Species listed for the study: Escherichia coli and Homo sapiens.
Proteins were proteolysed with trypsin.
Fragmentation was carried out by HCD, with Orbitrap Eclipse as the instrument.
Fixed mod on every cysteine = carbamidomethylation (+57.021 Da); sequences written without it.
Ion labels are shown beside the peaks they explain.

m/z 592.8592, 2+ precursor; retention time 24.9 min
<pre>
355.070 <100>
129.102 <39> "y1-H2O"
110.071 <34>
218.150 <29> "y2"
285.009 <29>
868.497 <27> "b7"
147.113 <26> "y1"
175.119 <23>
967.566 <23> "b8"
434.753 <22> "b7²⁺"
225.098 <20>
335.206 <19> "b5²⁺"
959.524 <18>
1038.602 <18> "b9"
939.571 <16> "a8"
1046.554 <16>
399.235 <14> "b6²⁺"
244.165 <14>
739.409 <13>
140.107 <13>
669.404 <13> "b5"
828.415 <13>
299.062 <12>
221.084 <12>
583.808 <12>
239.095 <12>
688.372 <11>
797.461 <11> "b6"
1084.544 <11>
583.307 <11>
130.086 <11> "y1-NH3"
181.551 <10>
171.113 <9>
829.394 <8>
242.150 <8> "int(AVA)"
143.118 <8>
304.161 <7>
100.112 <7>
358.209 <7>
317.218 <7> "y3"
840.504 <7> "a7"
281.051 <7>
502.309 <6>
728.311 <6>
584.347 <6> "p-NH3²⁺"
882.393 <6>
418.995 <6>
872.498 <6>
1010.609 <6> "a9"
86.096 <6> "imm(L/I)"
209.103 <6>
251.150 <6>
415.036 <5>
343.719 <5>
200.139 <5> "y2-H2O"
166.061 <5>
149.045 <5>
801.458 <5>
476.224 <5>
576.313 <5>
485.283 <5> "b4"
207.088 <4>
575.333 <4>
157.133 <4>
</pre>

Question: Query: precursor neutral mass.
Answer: The calculation (m/z − 1.00728) × 2 returns 1183.704 Da.

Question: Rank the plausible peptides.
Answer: RSQLK[+56.0262]QAVAK (prob. 90%)